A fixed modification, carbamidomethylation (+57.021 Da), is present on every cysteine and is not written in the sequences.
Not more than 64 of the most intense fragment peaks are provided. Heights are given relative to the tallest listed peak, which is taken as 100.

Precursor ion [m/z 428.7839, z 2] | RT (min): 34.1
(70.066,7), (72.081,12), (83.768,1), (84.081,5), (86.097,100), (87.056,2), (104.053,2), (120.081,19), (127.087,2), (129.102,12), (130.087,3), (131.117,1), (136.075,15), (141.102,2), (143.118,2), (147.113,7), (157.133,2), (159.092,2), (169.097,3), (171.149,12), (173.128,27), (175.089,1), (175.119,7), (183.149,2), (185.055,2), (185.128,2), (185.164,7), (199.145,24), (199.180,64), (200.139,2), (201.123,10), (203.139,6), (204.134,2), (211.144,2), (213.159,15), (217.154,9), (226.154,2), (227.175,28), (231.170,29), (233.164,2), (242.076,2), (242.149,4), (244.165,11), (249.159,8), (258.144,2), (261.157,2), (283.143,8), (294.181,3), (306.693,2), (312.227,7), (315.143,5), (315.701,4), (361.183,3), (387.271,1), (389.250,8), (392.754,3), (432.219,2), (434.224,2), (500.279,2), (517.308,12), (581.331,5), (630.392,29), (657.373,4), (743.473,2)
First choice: LILQTLR (50%); LIIQTLR (50%)
Mass alone cannot separate the I and L versions.
Measured neutral mass: 855.553 Da
Peak assignments (best match): 175.119 is y1, 389.250 is y3, 517.308 is y4, 630.392 is y5, 315.701 is y5++, 743.473 is y6, 227.175 is b2, 500.279 is y4-NH3, 306.693 is y5-H2O++, 199.180 is a2, 242.149 is internal LQ, 86.097 is L/I immonium

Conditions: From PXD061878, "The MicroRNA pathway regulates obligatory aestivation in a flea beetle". Sample organism: Psylliodes chrysocephalus. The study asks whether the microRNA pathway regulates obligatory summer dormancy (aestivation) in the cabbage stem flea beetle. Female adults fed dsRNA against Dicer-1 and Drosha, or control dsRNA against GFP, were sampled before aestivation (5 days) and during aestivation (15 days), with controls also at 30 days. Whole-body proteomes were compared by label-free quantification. The sample: material: whole body, adult females (pool of 4). Cleaved with trypsin. Fragmentation by HCD; spectra measured on Q Exactive.